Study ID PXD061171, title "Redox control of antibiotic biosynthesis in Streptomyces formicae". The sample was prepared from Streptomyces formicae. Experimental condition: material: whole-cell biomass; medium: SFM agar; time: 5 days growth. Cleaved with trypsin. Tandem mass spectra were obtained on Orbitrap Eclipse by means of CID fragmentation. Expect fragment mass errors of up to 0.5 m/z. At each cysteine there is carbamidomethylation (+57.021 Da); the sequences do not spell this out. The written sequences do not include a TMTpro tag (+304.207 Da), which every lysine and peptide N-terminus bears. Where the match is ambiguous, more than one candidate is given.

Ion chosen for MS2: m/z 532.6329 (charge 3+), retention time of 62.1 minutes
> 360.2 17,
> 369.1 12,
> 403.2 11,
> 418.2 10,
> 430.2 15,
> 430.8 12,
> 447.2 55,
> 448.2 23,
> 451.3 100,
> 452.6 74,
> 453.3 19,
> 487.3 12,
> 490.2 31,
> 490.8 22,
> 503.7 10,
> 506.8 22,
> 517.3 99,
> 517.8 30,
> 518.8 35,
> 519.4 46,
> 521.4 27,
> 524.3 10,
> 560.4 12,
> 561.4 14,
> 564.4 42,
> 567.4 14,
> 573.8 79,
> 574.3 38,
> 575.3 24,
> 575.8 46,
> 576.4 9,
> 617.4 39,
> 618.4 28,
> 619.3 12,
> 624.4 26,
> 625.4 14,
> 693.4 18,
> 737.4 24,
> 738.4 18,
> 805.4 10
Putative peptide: YGVLNQGISANR (confidence 90%)
Matched intensity: 28% | Cleavages seen: 6 of 11 | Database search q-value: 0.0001 | Protein match: Acylhydrolase (KY5_6656c, A0A291QJN2)
Matched peaks: 447.2 -> y4, 575.8 -> b8²⁺, 617.4 -> y6, 518.8 -> b7²⁺, 490.2 -> b6²⁺, 624.4 -> b3, 737.4 -> b4, 448.2 -> y4+i, 360.2 -> y3, 430.2 -> y4-NH3 or y8²⁺, 560.4 -> y5